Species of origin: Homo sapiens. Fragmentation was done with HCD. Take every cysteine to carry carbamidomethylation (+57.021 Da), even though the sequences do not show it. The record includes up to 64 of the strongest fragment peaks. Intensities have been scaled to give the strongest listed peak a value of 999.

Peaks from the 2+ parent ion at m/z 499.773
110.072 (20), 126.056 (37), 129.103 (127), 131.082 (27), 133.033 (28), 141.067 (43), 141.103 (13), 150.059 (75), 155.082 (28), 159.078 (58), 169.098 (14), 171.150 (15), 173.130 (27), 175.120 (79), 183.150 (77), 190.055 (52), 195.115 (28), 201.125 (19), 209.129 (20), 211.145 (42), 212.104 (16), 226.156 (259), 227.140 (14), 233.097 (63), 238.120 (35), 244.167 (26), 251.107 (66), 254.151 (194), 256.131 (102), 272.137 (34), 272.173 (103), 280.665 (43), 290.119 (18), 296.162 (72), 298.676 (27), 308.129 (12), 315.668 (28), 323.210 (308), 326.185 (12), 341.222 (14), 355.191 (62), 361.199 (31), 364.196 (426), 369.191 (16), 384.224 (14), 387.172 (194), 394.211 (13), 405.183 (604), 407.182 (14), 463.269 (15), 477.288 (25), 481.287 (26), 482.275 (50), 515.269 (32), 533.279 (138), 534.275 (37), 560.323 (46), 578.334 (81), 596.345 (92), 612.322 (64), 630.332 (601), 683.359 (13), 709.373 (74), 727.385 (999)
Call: ASLPPKPGTM - very strong
Chemical formula: C44H75N11O13S; Share of listed intensity explained: 82%; Order not shown by the fragments: A1-S2
Peak identities:
110.072 20 ?
126.056 37 ?
129.103 127 ?
131.082 27 a2+
133.033 28 ?
141.067 43 b2-H2O+
141.103 13 ?
150.059 75 y1+
155.082 28 int(PG)
159.078 58 b2+
169.098 14 ?
171.150 15 ?
173.130 27 int(SL-CO)
175.120 79 ?
183.150 77 int(LP-CO)
190.055 52 ?
195.115 28 int(PP)
201.125 19 int(SL)
209.129 20 ?
211.145 42 int(LP)
212.104 16 ?
226.156 259 int(PK)
227.140 14 ?
233.097 63 y2-H2O+
238.120 35 int(PGT-H2O)
244.167 26 a3+
251.107 66 y2+
254.151 194 b3-H2O+
256.131 102 int(PGT)
272.137 34 ?
272.173 103 ?
280.665 43 ?
290.119 18 y3-H2O+
296.162 72 ?
298.676 27 ?
308.129 12 y3+
315.668 28 y6++
323.210 308 int(PPK)
326.185 12 ?
341.222 14 ?
355.191 62 y7-H2O++
361.199 31 ?
364.196 426 y7++
369.191 16 ?
384.224 14 int(KPGT)
387.172 194 y4-H2O+
394.211 13 ?
405.183 604 y4+
407.182 14 ?
463.269 15 ?
477.288 25 int(PPKPG)
481.287 26 ?
482.275 50 ?
515.269 32 y5-H2O+
533.279 138 y5+
534.275 37 ?
560.323 46 ?
578.334 81 int(PPKPGT)
596.345 92 ?
612.322 64 y6-H2O+
630.332 601 y6+
683.359 13 ?
709.373 74 y7-H2O+
727.385 999 y7+